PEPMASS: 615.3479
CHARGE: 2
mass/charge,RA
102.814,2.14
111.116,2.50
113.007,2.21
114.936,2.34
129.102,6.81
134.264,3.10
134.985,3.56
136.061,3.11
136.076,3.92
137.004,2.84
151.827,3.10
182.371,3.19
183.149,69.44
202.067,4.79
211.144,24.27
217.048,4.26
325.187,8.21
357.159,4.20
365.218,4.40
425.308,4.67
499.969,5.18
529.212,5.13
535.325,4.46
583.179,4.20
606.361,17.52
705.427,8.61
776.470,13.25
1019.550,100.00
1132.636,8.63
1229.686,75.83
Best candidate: PINEAVAGIFAK
Est. probability: 99%
Other contenders: none in contention
Modifications: none; Calculated mass: 1228.6816 Da; Intensity explained: 84%; Neutral mass: 1228.681 Da; Order taken from the database: G8-I9, F10-K12
Peak annotations:
  129.102 y1-H2O
  183.149 a2
  211.144 b2
  325.187 b3
  365.218 y3
  535.325 y5
  606.361 y6
  705.427 y7
  776.470 y8
  1019.550 y10
  1132.636 y11
  1229.686 precursor

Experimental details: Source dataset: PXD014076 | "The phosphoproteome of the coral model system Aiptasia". Source species: Exaiptasia diaphana. Sample conditions: material: whole anemones; extract: TiO2 phosphopeptide enrichment after high pH fractionation. Enzyme used for proteolysis: trypsin. Where isotope peaks gave a fragment's charge, it was converted to its singly charged m/z.